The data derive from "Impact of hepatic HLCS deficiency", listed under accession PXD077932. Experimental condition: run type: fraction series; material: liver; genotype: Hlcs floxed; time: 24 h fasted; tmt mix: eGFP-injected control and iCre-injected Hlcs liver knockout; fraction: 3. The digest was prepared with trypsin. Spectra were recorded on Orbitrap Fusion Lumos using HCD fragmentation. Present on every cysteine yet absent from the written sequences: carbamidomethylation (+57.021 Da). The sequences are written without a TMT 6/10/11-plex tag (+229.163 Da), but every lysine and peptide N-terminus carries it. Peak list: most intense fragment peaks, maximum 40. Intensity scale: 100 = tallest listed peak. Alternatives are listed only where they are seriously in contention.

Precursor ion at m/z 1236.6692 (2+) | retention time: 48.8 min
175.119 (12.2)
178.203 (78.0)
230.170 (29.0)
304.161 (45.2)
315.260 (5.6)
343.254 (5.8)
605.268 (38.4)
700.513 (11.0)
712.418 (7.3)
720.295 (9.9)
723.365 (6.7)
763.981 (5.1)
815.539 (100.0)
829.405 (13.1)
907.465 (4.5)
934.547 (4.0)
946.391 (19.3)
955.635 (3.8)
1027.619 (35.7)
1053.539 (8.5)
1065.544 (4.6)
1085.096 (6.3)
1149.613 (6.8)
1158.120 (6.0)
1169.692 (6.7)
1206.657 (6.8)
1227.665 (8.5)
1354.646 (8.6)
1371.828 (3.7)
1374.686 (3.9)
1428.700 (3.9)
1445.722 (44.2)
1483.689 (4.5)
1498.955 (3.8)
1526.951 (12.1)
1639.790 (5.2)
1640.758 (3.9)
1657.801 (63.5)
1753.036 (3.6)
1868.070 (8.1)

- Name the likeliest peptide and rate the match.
  #1 IKDPDAAKPEDWDER (very strong)

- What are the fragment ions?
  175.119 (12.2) y1
178.203 (78.0) none
230.170 (29.0) intact tag
304.161 (45.2) y2
315.260 (5.6) a1
343.254 (5.8) b1
605.268 (38.4) y4
700.513 (11.0) b2
712.418 (7.3) int PDAAK
720.295 (9.9) y5
723.365 (6.7) y10++
763.981 (5.1) b8++
815.539 (100.0) b3
829.405 (13.1) y12++
907.465 (4.5) none
934.547 (4.0) b11++
946.391 (19.3) y7
955.635 (3.8) none
1027.619 (35.7) b5
1053.539 (8.5) none
1065.544 (4.6) y14++
1085.096 (6.3) b13++
1149.613 (6.8) b14++
1158.120 (6.0) none
1169.692 (6.7) b7
1206.657 (6.8) none
1227.665 (8.5) parent-H2O++
1354.646 (8.6) none
1371.828 (3.7) none
1374.686 (3.9) y9
1428.700 (3.9) y10-NH3
1445.722 (44.2) y10
1483.689 (4.5) none
1498.955 (3.8) a8
1526.951 (12.1) b8
1639.790 (5.2) y12-H2O
1640.758 (3.9) none
1657.801 (63.5) y12
1753.036 (3.6) b10
1868.070 (8.1) b11